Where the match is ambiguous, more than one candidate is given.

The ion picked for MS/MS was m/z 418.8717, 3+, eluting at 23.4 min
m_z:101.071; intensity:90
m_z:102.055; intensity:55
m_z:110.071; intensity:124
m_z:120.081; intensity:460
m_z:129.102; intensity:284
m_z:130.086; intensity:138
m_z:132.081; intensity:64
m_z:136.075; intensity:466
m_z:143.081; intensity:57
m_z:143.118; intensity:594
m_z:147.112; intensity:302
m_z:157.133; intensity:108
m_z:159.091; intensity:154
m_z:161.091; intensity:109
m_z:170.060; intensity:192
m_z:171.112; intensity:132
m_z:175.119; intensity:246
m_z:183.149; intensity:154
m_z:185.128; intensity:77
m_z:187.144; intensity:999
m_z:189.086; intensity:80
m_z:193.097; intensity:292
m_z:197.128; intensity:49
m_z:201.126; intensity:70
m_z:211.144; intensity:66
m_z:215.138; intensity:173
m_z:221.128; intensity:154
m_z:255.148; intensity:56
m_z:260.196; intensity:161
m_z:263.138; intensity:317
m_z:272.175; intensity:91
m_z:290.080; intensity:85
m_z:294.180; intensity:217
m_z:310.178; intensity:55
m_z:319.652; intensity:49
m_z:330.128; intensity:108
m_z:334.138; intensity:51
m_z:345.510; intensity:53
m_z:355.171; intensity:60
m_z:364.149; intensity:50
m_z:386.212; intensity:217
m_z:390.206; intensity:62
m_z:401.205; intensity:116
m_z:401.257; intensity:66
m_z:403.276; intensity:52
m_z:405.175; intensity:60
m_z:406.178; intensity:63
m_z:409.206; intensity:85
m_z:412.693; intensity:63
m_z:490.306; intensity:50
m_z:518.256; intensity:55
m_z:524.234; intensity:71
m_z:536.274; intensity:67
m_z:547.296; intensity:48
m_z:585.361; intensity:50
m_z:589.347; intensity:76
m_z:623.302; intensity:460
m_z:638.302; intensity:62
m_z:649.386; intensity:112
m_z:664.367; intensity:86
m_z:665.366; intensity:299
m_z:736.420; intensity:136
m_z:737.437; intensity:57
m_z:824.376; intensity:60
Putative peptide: GYPIWHDPNR - good
PTMs: none | Chemical formula: C58H79N17O15 | Monoisotopic mass: 1253.5942 Da | Error: -0.7 ppm | Cleavages seen: 5 of 9 | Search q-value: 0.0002
Fragment matches: immonium H 110.071; immonium Y 136.075; immonium W 159.091; y1 175.119; a2 193.097; y5^2 319.652; y8^3 345.510; y3 386.212; y6^2 412.693; y5 638.302; y6 824.376

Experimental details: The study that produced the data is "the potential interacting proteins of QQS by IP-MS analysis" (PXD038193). Organism(s): Arabidopsis thaliana. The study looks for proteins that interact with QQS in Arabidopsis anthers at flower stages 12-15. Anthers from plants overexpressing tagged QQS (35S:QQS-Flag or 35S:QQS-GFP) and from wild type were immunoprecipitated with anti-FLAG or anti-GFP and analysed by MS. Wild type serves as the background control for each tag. Sample details: material: anthers; time: flower stage 12-15; genotype: QQS overexpression (35S:QQS-GFP); extract: anti-GFP immunoprecipitation. Digestion: trypsin. Precursors were fragmented using HCD; instrument: LTQ.